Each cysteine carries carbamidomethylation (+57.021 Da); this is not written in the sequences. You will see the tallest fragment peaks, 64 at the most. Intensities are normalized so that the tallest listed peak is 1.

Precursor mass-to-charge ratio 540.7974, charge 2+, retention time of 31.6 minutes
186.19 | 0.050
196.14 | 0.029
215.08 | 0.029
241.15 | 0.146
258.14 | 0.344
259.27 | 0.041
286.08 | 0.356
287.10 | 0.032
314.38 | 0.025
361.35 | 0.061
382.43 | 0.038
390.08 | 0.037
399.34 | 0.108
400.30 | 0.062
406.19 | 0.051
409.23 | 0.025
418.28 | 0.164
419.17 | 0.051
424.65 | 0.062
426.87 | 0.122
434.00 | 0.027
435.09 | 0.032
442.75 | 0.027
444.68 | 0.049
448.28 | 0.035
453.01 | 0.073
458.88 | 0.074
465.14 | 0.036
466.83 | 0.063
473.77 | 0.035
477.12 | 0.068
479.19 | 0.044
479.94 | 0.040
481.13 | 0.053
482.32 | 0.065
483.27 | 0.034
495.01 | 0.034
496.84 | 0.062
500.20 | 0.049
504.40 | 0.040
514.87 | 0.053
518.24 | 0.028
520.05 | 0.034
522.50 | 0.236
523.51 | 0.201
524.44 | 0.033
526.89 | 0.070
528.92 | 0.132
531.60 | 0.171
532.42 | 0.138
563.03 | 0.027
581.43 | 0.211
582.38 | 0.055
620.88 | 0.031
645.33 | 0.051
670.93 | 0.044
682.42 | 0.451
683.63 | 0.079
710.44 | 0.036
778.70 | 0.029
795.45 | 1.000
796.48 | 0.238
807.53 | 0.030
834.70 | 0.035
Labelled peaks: a2+ 258.14 | b2+ 286.08 | y3+ 361.35 | b3+ 399.34 | y4+ 418.28 | y4+ 13C 419.17 | b4-H2O+ 482.32 | precursor-H2O++ 531.60 | y5+ 581.43 | y5+ 13C 582.38 | b5-H2O+ 645.33 | y6+ 682.42 | y7+ 795.45 | y7+ 13C 796.48 | b7+ 807.53
ID: WVLTYGSVR
Probability: 99%
PTMs: none; Cleavages seen: 6 of 8; Measured neutral mass: 1079.580 Da; Order not shown by the fragments: W1-V2, V8-R9

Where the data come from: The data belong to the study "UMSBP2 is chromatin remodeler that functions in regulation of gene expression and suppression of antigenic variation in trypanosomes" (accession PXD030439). Organism(s): Trypanosoma brucei. Recorded for this sample: material: cell lysate; treatment: affinity pull-down with TbUMSBP2 bait; extract: high-salt eluate, SDS-PAGE gel band, tryptic digest. Digestion was done with trypsin. Acquisition: CID on LTQ Orbitrap. MS2 resolution: low (0.5 m/z tolerance).